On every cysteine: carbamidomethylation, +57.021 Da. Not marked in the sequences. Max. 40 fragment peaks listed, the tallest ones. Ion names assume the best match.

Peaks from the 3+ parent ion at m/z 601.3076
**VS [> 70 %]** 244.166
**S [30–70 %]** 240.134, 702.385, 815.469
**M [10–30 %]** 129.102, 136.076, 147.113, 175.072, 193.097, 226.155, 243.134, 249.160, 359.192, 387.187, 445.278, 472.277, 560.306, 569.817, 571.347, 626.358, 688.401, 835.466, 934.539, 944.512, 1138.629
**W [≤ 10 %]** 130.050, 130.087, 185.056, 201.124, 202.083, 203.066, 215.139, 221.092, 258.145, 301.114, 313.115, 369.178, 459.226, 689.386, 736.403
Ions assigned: 835.47 [y7]; 129.10 [y1-H2O]; 136.08 [imm Y]; 1138.63 [y10]; 175.07 [a2]; 569.82 [y10^2+]; 147.11 [y1]; 934.54 [y8]; 688.40 [y6]; 626.36 [y11^2+]; 445.28 [y4]; 560.31 [y5]; 185.06 [b2-H2O]; 130.09 [y1-NH3]; 203.07 [b2]; 313.12 [b3-H2O]; 736.40 [y13^2+]; 301.11 [internal DGQ]
Putative IDs:
  DSQGYIGFVFKDGQIK, probability 99%
Modified residues: none; Elemental formula: C83H124N20O25; Error: -2.0 ppm; Explained intensity: 41%; Bond coverage: 10 of 15; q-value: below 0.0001; Protein: PDZ domain-containing protein (DPMN_083918, A0A9D3Y9V6); Position in protein: 204-219; Protein's organism: Dreissena polymorpha; Observed mass: 1800.901 Da
Likely co-fragmented peptide: GSLEIMVLDPK, 2+, precursor 601.33. Ions: 244.17 [y2]; 258.15 [b3]; 359.19 [y3]; 387.19 [b4]; 472.28 [y4]; 571.35 [y5]; 702.39 [y6]; 815.47 [y7]; 944.51 [y8]

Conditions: Sample origin: Dreissena polymorpha. Digestion enzyme: trypsin. The mass spectrometer used for acquisition was Q Exactive.